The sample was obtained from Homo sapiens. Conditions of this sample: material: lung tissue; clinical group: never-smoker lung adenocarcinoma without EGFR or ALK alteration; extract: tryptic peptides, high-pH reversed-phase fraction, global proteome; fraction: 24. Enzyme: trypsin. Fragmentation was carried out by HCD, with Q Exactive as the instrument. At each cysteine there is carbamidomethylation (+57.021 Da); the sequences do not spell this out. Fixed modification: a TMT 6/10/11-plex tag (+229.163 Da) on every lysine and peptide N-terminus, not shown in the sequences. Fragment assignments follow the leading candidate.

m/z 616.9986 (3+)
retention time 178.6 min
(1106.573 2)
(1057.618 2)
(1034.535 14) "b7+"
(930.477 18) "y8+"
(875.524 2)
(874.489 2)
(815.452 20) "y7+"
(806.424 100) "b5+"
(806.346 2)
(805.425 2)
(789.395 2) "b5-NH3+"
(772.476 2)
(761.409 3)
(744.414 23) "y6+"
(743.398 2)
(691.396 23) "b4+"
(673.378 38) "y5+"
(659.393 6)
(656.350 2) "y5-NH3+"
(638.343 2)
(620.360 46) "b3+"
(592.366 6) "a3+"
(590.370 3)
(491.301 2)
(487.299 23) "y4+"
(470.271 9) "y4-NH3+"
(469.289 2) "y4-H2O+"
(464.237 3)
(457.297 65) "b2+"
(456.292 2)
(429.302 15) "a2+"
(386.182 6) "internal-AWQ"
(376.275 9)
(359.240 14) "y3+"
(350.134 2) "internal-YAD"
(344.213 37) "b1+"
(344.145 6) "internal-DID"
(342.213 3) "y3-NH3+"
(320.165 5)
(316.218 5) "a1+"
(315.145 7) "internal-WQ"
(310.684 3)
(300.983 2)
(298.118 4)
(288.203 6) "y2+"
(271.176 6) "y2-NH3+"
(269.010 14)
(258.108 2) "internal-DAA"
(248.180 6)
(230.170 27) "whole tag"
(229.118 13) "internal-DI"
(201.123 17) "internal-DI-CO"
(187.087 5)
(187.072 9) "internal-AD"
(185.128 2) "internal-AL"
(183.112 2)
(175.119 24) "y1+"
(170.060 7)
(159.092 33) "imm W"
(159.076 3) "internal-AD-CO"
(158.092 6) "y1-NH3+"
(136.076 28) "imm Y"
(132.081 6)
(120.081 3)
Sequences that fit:
- NLYADIDAAWQALR - 99%
Mods: only the fixed ones
Precursor error: +0.4 ppm
Cleavages seen: 13 of 13
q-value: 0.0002
Neutral mass: 1847.974 Da